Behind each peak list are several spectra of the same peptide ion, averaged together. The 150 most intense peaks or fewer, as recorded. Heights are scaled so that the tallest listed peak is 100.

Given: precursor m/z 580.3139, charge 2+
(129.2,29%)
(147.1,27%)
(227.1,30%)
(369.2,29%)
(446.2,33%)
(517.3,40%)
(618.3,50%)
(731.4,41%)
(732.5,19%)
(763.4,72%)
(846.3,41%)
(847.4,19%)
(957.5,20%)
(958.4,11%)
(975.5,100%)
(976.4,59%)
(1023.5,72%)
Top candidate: AIEDLTAALDK
Conf.: 0.99
Modifications: none | Chemical formula: C50H86N12O19 | Calculated mass: 1158.6132 Da | Residues the ladder does not order: A1-I2, A8-D10
Matched peaks: y(1)-H2O at 129.2, y(1) at 147.1, y(4) at 446.2, y(5) at 517.3, y(6) at 618.3, y(7) at 731.4, y(7) isotope at 732.5, y(8) at 846.3, y(8) isotope at 847.4, y(9)-H2O at 957.5, y(9) at 975.5, y(9) isotope at 976.4

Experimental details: In terms of species, the sample is from Zea mays. Acquired with HCD fragmentation. The fragment scans are low resolution (about ±0.5 m/z).